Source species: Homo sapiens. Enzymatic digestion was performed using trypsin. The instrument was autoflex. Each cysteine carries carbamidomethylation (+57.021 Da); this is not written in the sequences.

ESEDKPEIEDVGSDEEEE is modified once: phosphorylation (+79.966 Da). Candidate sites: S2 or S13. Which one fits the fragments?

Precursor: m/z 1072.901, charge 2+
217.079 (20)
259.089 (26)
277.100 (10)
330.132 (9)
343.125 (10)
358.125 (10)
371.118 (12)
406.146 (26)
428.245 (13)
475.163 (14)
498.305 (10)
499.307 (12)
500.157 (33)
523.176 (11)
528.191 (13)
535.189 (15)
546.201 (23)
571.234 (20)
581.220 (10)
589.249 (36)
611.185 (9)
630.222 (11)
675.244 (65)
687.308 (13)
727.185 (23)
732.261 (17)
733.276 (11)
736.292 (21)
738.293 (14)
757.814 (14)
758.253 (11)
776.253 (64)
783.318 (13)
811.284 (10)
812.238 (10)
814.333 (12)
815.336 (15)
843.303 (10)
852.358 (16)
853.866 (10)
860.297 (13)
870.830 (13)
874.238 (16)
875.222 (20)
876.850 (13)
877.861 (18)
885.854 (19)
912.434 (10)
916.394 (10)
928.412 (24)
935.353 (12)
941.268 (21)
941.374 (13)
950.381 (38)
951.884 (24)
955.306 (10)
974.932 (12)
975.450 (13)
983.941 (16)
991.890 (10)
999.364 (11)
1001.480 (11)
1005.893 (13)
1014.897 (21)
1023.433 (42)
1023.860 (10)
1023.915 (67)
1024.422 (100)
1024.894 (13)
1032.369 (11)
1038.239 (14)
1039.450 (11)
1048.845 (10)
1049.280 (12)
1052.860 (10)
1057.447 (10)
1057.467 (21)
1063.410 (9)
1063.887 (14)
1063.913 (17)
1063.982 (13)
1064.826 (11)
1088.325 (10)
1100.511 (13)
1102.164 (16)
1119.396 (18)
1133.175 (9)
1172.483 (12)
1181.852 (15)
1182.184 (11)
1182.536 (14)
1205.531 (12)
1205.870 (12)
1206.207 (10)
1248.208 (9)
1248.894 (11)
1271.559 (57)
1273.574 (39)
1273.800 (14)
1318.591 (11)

The answer is S13, corresponding to ESEDKPEIEDVGS[+79.9663]DEEEE. A modification at S13 accounts for b5 at 589.249, b8 at 928.412 and b11 at 1271.559, whereas one at S2 does not.

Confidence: 0.99
Fragment matches: 217.079 b2, 259.089 y2-H2O, 277.100 y2, 406.146 y3, 535.189 y4, 571.234 b5-H2O, 589.249 b5, 776.253 y7-H3PO4, 815.336 b7, 874.238 y7, 885.854 b16-H3PO4++, 928.412 b8, 950.381 b17-H3PO4++, 955.306 y8-H2O, 999.364 b17++, 1023.915 precursor-H3PO4++, 1024.422 precursor-H3PO4++ iso1, 1039.450 b9-H2O, 1057.467 b9, 1063.887 precursor-H2O++, 1088.325 y9, 1119.396 y10-H3PO4, 1172.483 b10, 1271.559 b11